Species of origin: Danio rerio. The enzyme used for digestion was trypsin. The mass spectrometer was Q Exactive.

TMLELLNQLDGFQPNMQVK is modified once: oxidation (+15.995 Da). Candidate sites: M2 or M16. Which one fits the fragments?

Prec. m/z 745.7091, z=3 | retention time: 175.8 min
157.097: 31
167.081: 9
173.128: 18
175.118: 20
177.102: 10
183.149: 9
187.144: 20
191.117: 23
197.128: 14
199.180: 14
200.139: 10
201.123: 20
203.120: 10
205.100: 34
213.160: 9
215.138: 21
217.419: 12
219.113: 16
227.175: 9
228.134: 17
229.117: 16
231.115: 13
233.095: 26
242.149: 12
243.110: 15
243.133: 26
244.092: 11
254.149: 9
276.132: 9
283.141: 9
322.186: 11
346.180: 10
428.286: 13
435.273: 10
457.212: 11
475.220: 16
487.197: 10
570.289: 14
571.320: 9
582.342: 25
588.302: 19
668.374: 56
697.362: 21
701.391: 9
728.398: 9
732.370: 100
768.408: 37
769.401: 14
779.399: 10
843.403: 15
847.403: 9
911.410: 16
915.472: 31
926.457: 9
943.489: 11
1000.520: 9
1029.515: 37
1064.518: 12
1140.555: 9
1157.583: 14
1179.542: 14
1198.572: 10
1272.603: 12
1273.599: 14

The modified site is M16, giving TMLELLNQLDGFQPNM[Oxidation]QVK. M16 accounts for b2 at 233.095, b5 at 588.302 and y6 at 732.370, which M2 cannot do.

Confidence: 0.99
Ions assigned:
205.10: a2
233.10: b2
346.18: b3
457.21: b4-H2O
475.22: b4
487.20: int QPNM[Oxidation]
570.29: b5-H2O
571.32: y5-CH4SO
588.30: b5
668.37: y6-CH4SO
701.39: b6
732.37: y6
843.40: y7-NH3
926.46: b8-NH3
943.49: b8
1000.52: y9-CH4SO
1064.52: y9
1179.54: y10